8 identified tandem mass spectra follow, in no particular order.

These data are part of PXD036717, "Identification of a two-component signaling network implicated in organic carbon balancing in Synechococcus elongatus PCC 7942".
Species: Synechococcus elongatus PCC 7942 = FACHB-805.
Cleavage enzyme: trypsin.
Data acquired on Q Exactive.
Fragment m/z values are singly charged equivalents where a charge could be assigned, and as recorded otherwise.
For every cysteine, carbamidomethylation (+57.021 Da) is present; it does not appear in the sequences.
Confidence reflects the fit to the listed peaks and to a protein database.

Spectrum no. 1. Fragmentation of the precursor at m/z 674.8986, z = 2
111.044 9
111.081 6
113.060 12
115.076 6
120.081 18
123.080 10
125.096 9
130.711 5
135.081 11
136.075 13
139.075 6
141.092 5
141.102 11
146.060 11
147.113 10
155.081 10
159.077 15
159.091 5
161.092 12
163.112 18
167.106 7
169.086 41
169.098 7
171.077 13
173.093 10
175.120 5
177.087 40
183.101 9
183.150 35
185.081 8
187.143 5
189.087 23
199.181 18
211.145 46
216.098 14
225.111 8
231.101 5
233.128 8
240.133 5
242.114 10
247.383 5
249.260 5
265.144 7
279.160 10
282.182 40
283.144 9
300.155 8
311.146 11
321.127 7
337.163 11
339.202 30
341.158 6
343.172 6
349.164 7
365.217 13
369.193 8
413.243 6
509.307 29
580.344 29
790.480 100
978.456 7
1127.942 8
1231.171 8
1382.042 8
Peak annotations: 177.09 y2 +SA | 169.10 b2 +AP | 282.18 b3 +I | 509.31 b5 +QV | 580.34 b6 +A | 790.48 b8 +PI | 159.08 y2-H2O | 141.10 a2 | 339.20 internal PIQ
Putative peptide: APIQVAPIPLATSA
ID confidence: 90%
Formula: C62H105N15O18

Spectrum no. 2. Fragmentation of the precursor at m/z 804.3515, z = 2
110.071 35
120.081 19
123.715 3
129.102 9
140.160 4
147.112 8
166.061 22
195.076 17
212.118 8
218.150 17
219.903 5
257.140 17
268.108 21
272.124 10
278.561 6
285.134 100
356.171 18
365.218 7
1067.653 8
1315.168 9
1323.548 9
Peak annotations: 147.11 y1 +K | 218.15 y2 +A | 365.22 y3 +F | 285.13 b2 +FH | 356.17 b3 +A | 129.10 y1-H2O | 257.14 a2 | 110.07 imm. H | 120.08 imm. F
Putative peptide: FHAEEEANDAEFAK
ID confidence: 90%
Formula: C70H98N18O26

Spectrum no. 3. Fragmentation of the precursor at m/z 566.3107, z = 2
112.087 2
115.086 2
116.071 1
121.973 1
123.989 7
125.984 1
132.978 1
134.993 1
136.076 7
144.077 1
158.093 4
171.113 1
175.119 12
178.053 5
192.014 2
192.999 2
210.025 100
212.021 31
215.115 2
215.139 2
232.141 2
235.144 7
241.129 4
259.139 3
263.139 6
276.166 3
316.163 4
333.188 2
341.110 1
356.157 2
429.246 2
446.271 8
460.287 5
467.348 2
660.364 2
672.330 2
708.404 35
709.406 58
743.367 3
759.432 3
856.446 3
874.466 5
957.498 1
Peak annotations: 175.12 y1 +R | 276.17 y2 +T | 460.29 y4 +AL | 660.36 y6 +AE | 759.43 y7 +V | 874.47 y8 +D | 672.33 b6 | 743.37 b7 +A | 856.45 b8 +L | 957.50 b9 +T | 158.09 y1-NH3 | 259.14 y2-NH3 | 241.13 b2-NH3 | 356.16 b3-NH3 | 263.14 b5-H2O++ | 112.09 imm. R-NH3
Putative peptide: TRDVAEALTR
ID confidence: 99%
Formula: C46H82N16O17

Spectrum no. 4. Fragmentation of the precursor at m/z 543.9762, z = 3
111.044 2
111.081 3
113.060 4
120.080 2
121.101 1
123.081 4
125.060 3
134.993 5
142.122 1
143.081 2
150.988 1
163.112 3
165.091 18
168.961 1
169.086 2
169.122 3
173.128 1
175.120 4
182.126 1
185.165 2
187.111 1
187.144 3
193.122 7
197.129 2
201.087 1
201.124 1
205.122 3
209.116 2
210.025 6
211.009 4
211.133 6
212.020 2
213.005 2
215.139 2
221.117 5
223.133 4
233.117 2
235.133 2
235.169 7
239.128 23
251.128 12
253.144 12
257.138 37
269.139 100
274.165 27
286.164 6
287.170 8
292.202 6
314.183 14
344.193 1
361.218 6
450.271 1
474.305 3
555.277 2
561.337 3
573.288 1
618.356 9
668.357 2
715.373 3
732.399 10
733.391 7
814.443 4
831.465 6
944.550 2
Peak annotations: 175.12 y1 +R | 361.22 y3 +SV | 474.31 y4 +I | 561.34 y5 +S | 618.36 y6 +G | 732.40 y7 +N | 831.47 y8 +V | 944.55 y9 +L | 215.14 b2 +LT | 573.29 b6 | 344.19 y3-NH3 | 715.37 y7-NH3 | 814.44 y8-NH3 | 197.13 b2-H2O | 555.28 b6-H2O | 668.36 b7-H2O | 187.14 a2
Putative peptide: LTAAESLLVNGSISVR
ID confidence: 90%
Formula: C70H124N20O24

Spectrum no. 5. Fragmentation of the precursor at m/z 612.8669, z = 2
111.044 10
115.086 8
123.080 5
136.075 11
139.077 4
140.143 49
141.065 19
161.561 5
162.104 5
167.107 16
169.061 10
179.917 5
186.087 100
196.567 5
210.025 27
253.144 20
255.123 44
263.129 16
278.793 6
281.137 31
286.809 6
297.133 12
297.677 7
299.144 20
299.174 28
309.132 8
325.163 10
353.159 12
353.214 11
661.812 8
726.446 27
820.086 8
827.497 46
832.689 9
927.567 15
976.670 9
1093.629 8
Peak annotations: 726.45 y6 | 827.50 y7 +T | 186.09 b2 +AN | 299.17 b3 +L | 169.06 b2-NH3
Putative peptide: ANLVTPIIVER
ID confidence: 90%
Formula: C55H97N15O16

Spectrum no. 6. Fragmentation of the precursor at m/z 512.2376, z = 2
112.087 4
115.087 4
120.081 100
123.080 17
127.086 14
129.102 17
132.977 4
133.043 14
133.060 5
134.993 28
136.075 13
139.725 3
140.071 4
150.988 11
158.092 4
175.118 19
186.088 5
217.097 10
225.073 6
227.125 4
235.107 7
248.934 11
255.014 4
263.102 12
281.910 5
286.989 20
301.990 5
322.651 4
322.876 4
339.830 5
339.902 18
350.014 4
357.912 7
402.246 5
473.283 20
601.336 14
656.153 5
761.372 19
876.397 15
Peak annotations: 175.12 y1 +R | 402.25 y3 +NL | 473.28 y4 +A | 601.34 y5 +Q | 761.37 y6 +C | 876.40 y7 +D | 263.10 b2 +FD | 158.09 y1-NH3 | 235.11 a2 | 186.09 internal AN | 112.09 imm. R-NH3 | 120.08 imm. F | 133.04 imm. C(cam)
Putative peptide: FDCQANLR
ID confidence: 99%
Formula: C42H66N14O14S

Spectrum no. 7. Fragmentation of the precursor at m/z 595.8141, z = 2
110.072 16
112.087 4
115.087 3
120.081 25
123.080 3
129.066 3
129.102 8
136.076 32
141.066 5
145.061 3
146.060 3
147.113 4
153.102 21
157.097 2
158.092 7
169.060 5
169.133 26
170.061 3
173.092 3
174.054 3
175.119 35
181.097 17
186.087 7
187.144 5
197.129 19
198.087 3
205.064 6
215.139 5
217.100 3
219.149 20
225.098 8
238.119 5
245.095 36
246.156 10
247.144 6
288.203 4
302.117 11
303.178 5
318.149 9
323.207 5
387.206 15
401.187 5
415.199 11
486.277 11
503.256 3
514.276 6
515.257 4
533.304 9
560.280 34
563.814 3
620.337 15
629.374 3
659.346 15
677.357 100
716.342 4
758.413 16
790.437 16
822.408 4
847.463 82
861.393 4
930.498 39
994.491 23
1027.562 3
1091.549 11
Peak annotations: 175.12 y1 +R | 288.20 y2 +I | 533.30 y5 +GST | 620.34 y6 +S | 677.36 y7 +G | 790.44 y8 +I | 847.46 y9 +G | 994.49 y10 +M(ox) | 1091.55 y11 +P | 197.13 b2 +VP | 401.19 b4 +M(ox)G | 158.09 y1-NH3 | 659.35 y7-H2O | 387.21 y8-NH3++ | 930.50 y10-CH4SO | 169.13 a2 | 563.81 prec-CH4SO++ | 145.06 internal GS | 187.14 internal TI-CO | 205.06 internal M(ox)G | 215.14 internal TI | 217.10 internal PM(ox)-CO | 245.10 internal PM(ox) | 302.12 internal PM(ox)G | 318.15 internal M(ox)GI | 415.20 internal PM(ox)GI | 112.09 imm. R-NH3
Putative peptide: VPM(ox)GIGSGSTIR
ID confidence: 99%
Formula: C49H87N15O17S

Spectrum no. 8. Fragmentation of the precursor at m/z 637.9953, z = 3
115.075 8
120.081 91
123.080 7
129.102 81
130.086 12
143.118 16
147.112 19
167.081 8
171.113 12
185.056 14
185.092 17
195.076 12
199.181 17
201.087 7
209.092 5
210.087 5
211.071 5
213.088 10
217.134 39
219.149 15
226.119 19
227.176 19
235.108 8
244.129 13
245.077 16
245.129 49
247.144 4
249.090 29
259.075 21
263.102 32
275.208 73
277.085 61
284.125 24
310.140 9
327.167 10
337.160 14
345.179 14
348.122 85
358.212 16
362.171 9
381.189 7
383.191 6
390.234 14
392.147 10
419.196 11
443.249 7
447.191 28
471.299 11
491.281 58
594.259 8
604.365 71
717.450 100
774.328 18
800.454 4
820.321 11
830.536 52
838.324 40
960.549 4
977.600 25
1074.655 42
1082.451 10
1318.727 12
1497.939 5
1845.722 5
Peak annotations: 147.11 y1 +K | 275.21 y2 +K | 390.23 y3 +D | 491.28 y4 +T | 604.37 y5 +I | 717.45 y6 +L | 830.54 y7 +I | 977.60 y8 +F | 1074.66 y9 +P | 1318.73 y11 +DE | 277.09 b2 +M(ox)E | 348.12 b3 +A | 447.19 b4 +V | 594.26 b5 +F | 838.32 b7 +DE | 1082.45 b9 +PF | 129.10 y1-H2O | 130.09 y1-NH3 | 213.09 b2-CH4SO | 259.08 b2-H2O | 284.13 b3-CH4SO | 383.19 b4-CH4SO | 774.33 b7-CH4SO | 820.32 b7-H2O | 249.09 a2 | 419.20 a4 | 143.12 internal AV-CO | 171.11 internal AV | 199.18 internal IL-CO | 201.09 internal EA | 217.13 internal PF-CO | 219.15 internal VF-CO | 227.18 internal IL | 235.11 internal FD-CO | 244.13 internal DK | 245.08 internal DE | 245.13 internal PF | 247.14 internal VF | 263.10 internal FD | 327.17 internal TDK-H2O | 345.18 internal TDK | 358.21 internal PFI | 362.17 internal VFD | 392.15 internal FDE | 443.25 internal LITD | 471.30 internal PFIL | 120.08 imm. F
Putative peptide: M(ox)EAVFDEPFILITDKK
ID confidence: 99%
Formula: C88H138N18O27S